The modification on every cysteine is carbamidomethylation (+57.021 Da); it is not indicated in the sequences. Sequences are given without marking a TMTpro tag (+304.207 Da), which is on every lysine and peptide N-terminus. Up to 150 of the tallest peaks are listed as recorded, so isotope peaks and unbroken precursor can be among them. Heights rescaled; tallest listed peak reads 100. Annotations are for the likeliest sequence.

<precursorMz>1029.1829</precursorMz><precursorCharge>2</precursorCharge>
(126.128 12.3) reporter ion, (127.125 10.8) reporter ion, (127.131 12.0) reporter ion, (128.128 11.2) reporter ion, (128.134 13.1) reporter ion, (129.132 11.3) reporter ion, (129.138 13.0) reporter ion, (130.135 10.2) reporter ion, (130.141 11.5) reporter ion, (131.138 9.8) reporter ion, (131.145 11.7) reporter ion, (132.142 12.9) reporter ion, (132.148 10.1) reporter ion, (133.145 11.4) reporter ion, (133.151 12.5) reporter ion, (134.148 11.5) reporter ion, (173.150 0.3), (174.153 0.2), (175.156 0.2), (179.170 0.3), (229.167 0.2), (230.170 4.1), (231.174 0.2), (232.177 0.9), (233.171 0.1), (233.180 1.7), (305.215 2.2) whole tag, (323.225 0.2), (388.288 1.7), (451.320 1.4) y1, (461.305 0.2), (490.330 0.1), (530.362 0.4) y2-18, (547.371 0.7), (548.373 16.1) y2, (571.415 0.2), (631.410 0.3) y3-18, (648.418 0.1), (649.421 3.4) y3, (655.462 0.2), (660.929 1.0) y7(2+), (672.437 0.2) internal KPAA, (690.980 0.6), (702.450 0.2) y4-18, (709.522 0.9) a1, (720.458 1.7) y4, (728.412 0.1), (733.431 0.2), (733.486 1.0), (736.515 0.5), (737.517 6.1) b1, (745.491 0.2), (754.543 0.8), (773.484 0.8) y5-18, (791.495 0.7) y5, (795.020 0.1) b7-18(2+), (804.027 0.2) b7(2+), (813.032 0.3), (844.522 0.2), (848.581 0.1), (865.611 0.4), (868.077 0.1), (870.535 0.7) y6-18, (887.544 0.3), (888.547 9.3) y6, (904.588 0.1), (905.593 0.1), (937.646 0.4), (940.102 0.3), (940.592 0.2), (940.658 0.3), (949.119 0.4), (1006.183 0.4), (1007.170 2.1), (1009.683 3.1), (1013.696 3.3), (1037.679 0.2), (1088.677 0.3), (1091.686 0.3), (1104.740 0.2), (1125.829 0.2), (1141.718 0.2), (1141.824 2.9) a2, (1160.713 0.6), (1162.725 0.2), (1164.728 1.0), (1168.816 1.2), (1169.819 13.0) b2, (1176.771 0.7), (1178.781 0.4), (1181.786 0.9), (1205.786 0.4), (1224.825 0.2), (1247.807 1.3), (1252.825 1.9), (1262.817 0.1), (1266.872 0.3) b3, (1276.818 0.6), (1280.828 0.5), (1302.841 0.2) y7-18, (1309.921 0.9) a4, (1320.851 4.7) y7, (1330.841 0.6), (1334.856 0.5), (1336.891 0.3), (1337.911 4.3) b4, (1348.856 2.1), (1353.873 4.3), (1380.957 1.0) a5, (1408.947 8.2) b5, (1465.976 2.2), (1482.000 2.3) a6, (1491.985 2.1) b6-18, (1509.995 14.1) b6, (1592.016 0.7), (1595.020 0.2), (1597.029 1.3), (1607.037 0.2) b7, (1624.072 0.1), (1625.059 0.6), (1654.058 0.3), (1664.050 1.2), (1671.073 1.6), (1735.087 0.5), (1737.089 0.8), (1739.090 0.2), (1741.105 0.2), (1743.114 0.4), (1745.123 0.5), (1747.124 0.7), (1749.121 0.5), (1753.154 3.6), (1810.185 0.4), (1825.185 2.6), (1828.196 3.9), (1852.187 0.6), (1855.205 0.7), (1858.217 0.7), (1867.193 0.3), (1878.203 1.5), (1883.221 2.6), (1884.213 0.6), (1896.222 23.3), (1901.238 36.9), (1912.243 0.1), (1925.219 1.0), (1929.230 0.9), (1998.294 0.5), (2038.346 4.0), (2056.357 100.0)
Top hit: KKPAATPK
Probability: 99%
Alternatives: none found
Molecular formula: C70[13C]28H169N15[15N]8O22
Calculated mass: 2056.3515 Da
Precursor error: -0.1 ppm
Share of listed intensity explained: 54%
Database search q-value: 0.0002
Protein: Histone H1.0 (H1-0, P43278)
Position in protein: 148-155
Species: Rattus norvegicus
Neutral mass: 2056.351 Da
Residues whose order the peaks leave open: none

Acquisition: The sample originates from Rattus norvegicus. The peptides come from proteins digested with trypsin. Acquisition was done on Q Exactive HF.